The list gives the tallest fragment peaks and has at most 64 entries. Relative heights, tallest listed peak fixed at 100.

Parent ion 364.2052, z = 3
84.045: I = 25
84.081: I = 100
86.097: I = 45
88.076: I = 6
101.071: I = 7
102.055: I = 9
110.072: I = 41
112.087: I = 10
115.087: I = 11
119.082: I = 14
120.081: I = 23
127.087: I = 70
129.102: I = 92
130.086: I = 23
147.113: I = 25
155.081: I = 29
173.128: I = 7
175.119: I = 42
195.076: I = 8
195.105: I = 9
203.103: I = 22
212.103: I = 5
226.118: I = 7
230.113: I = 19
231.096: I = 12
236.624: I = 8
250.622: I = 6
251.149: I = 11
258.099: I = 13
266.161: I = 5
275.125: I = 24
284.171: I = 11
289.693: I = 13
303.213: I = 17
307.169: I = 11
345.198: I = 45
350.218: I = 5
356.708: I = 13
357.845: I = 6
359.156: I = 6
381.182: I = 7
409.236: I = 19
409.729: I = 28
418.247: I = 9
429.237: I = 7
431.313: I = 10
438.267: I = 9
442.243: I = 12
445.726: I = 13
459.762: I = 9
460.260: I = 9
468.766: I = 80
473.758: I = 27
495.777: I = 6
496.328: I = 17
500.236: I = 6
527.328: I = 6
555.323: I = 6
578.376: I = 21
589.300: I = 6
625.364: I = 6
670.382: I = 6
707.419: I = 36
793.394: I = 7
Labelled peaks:
K-NH3 immonium	84.081
y7^2+	468.766
a2	127.087
y8^3+	345.198
y1	175.119
y5	707.419
b2	155.081
y6-NH3^2+	409.729
E-H2O immonium	84.045
F immonium	120.081
y4	578.376
y6-H2O^2+	409.236
y2	303.213
y4^2+	289.693
y3	431.313
R-NH3 immonium	112.087
E immonium	102.055
y7-H2O^2+ 13C	460.260
y7-H2O^2+	459.762
y6^2+	418.247
Q immonium	101.071
TQE internal	359.156
ID: GPTQEFKKR (secure)
Mods: none; Molecular formula: C48H79N15O14; Matched intensity: 51%; Cleavages seen: 8 of 8; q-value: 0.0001; Observed mass: 1089.594 Da

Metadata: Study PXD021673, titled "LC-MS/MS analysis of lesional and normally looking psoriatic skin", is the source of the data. Sample from Homo sapiens. Sample details: material: healthy skin; clinical group: healthy volunteer. Proteolytic enzyme: trypsin. MS instrument: Q Exactive | fragmentation: HCD.